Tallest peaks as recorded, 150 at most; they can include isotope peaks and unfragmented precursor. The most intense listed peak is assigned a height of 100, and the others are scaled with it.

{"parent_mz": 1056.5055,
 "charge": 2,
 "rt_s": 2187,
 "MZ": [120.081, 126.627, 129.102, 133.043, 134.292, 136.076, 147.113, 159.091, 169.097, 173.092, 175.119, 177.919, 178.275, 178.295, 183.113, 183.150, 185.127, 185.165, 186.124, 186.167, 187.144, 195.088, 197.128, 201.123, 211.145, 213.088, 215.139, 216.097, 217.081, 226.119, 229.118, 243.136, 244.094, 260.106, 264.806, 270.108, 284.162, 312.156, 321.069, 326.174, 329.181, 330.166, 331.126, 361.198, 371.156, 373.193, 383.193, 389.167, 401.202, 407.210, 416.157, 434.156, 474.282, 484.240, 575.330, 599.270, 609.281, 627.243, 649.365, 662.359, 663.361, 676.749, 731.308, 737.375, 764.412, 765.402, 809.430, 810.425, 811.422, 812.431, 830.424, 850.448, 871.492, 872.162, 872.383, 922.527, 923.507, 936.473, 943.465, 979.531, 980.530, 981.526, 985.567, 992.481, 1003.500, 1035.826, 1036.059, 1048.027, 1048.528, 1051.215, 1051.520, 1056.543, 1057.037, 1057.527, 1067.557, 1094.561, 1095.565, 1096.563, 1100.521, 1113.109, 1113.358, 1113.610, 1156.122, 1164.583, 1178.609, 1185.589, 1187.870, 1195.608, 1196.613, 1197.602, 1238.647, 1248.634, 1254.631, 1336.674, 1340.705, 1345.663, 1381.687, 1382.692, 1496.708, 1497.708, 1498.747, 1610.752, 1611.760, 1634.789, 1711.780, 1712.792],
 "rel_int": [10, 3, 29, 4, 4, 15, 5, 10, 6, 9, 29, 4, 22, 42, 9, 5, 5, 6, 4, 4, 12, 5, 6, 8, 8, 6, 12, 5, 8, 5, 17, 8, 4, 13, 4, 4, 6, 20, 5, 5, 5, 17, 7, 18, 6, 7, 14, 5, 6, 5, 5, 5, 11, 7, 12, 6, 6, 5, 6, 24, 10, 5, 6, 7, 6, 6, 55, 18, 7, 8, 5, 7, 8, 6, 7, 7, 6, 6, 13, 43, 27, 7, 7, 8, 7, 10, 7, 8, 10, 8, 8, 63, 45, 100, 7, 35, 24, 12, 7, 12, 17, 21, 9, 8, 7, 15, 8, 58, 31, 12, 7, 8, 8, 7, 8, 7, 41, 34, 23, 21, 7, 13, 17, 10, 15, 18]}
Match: LDTATNDWTDGIFSTLWR
Probability: 0.99
Close rivals: none
Modified residues: none; Elemental formula: C95H138N24O31; Theoretical neutral mass: 2110.9960 Da; Precursor mass error: +0.2 ppm; Bonds covered: 15 of 17; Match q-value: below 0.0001; Protein: Dynein axonemal heavy chain 8 (Dnah8, Q91XQ0); Precursor neutral mass: 2110.996 Da
Labelled peaks:
- y(10), 1195.61
- y(6), 809.43
- y(8), 979.53
- y(11), 1381.69
- y(9), 1094.56
- y(11) isotope, 1382.69
- y(10) isotope, 1196.61
- y(1), 175.12
- y(8) isotope, 980.53
- y(9) isotope, 1095.57
- y(5), 662.36
- y(12), 1496.71
- y(12) isotope, 1497.71
- b(3)-18, 312.16
- y(2), 361.20
- y(13) isotope, 1611.76
- b(3), 330.17
- b(2), 229.12
- b(4)-18, 383.19
- y(13), 1610.75
- internal TL-28, 187.14
- internal TL, 215.14
- y(9) 2nd isotope, 1096.56
- y(4), 575.33
- y(3), 474.28
- imm W, 159.09
- imm F, 120.08
- y(5) isotope, 663.36
- internal TA, 173.09
- internal DT, 217.08
- a(2), 201.12
- y(8) 2nd isotope, 981.53
- b(5)-18, 484.24
- internal TND, 331.13
- b(4), 401.20
- internal TL-18, 197.13
- b(6)-17, 599.27
- internal DTAT, 389.17
- internal NDW, 416.16
- internal TN, 216.10

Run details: The specimen is from Mus musculus. The sample was digested using trypsin. The instrument in this experiment was LTQ Orbitrap Elite; ions were fragmented by HCD.